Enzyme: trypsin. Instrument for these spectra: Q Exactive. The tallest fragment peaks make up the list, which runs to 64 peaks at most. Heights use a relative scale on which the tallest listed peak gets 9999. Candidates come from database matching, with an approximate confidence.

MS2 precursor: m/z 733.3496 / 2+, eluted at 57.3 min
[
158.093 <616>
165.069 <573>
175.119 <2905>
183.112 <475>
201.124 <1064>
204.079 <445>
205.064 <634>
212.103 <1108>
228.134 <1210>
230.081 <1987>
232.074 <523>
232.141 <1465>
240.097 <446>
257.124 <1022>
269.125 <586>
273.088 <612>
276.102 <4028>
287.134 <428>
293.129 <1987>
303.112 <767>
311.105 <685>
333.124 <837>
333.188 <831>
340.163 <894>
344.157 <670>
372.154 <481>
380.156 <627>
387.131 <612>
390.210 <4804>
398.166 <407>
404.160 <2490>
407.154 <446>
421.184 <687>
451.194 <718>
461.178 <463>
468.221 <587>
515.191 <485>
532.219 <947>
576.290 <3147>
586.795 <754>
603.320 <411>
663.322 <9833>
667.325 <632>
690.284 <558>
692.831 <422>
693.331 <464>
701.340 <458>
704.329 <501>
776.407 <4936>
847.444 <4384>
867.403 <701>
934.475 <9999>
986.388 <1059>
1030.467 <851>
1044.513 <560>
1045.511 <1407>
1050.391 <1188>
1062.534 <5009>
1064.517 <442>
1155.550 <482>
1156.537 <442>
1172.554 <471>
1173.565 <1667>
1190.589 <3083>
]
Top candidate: AGM[Oxidation]QQSAISWGTGR
Reliability: almost certain, 99%
Modifications: oxidation on M3 | Theoretical neutral mass: 1464.6780 Da | Mass error: +4.6 ppm | Bond coverage: 11 of 13 | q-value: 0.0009 | Measured neutral mass: 1464.685 Da | Residues the ladder does not order: A1-M3
Peak assignments: {"y1-NH3": 158.09, "y1": 175.12, "IS-H2O internal": 183.11, "IS internal": 201.12, "GM[Oxidation] internal": 205.06, "b3-CH4SO": 212.10, "y2": 232.14, "QQ internal": 257.12, "QSA-H2O internal": 269.13, "b3": 276.10, "QSA internal": 287.13, "GM[Oxidation]Q internal": 333.12, "y3": 333.19, "b4-CH4SO": 340.16, "QQS internal": 344.16, "b4-NH3": 387.13, "y4": 390.21, "b4": 404.16, "b5-CH4SO": 468.22, "b5-NH3": 515.19, "b5": 532.22, "y5": 576.29, "y11-H2O(2+)": 586.80, "y6": 663.32, "b7": 690.28, "y7": 776.41, "y8": 847.44, "y9": 934.48, "y10-NH3": 1045.51, "y10": 1062.53, "y11-NH3": 1173.57, "y11": 1190.59}